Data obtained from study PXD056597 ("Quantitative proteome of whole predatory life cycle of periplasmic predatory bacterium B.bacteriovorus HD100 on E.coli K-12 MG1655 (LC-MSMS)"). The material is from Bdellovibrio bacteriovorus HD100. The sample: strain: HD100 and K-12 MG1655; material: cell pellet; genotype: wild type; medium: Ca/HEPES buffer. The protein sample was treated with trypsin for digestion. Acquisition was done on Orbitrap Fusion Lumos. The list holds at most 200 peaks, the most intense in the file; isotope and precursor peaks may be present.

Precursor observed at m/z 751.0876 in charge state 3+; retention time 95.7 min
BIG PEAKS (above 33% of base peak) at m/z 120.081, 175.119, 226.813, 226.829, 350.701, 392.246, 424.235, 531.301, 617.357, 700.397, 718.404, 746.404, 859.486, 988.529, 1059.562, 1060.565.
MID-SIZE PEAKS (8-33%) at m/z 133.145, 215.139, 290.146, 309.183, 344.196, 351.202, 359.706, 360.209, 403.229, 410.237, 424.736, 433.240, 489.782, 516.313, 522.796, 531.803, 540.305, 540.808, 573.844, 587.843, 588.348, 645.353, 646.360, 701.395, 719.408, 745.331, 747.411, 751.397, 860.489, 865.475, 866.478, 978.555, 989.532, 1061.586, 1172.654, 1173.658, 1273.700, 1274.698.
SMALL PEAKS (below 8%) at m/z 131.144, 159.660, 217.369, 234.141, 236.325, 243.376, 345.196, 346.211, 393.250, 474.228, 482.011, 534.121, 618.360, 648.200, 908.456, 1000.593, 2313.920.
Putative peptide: [+304.2071]-SPQTFLTLAELTEIIDR
Confidence in the match: 99%
Could also be: none in contention
Modified residues: a TMTpro tag on the N-terminus
Precursor mass error: -1.0 ppm
Share of listed intensity explained: 56%
Bond coverage: 15 of 16
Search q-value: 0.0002
Protein match: Ppx protein (ppx, Q6MP50)
Protein positions: 244-260
Species: Bdellovibrio bacteriovorus
Residues whose order the peaks leave open: P2-Q3
Marked peaks: imm F (120.081), reporter (131.144), reporter (133.145), y1 (175.119), int. LT (215.139), y2 (290.146), b1 (392.246), b1 isotope (393.250), y3 (403.229), y4 (516.313), b3 (617.357), b3 isotope (618.360), y5 (645.353), y5 isotope (646.360), b4-H2O (700.397), b4-H2O isotope (701.395), b4 (718.404), b4 isotope (719.408), y6 (746.404), y6 isotope (747.411), y7 (859.486), y7 isotope (860.489), b5 (865.475), b5 isotope (866.478), b6 (978.555), y8 (988.529), y8 isotope (989.532), y9 (1059.562), y9 isotope (1060.565), b7-H2O (1061.586), y10 (1172.654), y10 isotope (1173.658), y11 (1273.700), y11 isotope (1274.698)